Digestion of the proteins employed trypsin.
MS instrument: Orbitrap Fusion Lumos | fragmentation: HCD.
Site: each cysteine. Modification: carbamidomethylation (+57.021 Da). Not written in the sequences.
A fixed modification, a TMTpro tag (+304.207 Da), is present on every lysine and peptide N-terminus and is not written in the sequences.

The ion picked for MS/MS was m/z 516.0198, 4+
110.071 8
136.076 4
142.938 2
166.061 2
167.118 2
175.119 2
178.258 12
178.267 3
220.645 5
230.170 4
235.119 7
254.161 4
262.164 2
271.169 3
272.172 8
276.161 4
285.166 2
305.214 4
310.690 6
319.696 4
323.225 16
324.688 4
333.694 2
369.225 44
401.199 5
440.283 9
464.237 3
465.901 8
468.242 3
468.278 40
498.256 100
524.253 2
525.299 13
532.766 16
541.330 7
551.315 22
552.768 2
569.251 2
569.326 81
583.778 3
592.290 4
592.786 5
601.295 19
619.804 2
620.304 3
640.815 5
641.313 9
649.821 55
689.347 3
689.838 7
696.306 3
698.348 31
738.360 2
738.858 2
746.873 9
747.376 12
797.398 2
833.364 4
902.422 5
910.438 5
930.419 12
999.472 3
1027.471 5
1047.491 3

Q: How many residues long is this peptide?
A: A total of 15 residues.

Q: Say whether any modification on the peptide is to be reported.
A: No reportable modification.

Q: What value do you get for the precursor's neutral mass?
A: 2060.050 Da, found by subtracting 1.00728 from the m/z and multiplying the difference by 4.

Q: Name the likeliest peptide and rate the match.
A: {"YTPPPHHSGREEPRP": "99%"}

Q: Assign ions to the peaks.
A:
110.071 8 immonium H
136.076 4 immonium Y
142.938 2 ?
166.061 2 ?
167.118 2 ?
175.119 2 ?
178.258 12 ?
178.267 3 ?
220.645 5 ?
230.170 4 ?
235.119 7 int. PH
254.161 4 y(2)-H2O
262.164 2 ?
271.169 3 ?
272.172 8 y(2)
276.161 4 ?
285.166 2 ?
305.214 4 whole tag
310.690 6 ?
319.696 4 ?
323.225 16 ?
324.688 4 ?
333.694 2 ?
369.225 44 y(3)
401.199 5 y(10)³⁺
440.283 9 a(1)
464.237 3 y(8)²⁺
465.901 8 y(12)³⁺
468.242 3 ?
468.278 40 b(1)
498.256 100 y(13)³⁺
524.253 2 y(9)-NH3²⁺
525.299 13 ?
532.766 16 y(9)²⁺
541.330 7 a(2)
551.315 22 b(2)-H2O
552.768 2 ?
569.251 2 ?
569.326 81 b(2)
583.778 3 ?
592.290 4 y(10)-H2O²⁺
592.786 5 y(10)-NH3²⁺
601.295 19 y(10)²⁺
619.804 2 ?
620.304 3 ?
640.815 5 y(11)-H2O²⁺
641.313 9 y(11)-NH3²⁺
649.821 55 y(11)²⁺
689.347 3 y(12)-H2O²⁺
689.838 7 y(12)-NH3²⁺
696.306 3 ?
698.348 31 y(12)²⁺
738.360 2 y(13)-NH3²⁺
738.858 2 y(13)-NH3²⁺+i
746.873 9 y(13)²⁺
747.376 12 y(13)²⁺+i
797.398 2 y(14)²⁺
833.364 4 ?
902.422 5 ?
910.438 5 y(8)-NH3
930.419 12 ?
999.472 3 ?
1027.471 5 ?
1047.491 3 y(9)-NH3

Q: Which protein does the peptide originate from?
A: NADH dehydrogenase [ubiquinone] iron-sulfur protein 5 (Ndufs5, Q99LY9), residues 92 to 106.

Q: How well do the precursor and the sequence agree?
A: The calculated m/z is 516.0201, so the error is -0.6 ppm.

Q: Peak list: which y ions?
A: y2, y3, y8, y9, y10, y11, y12, y13 and y14.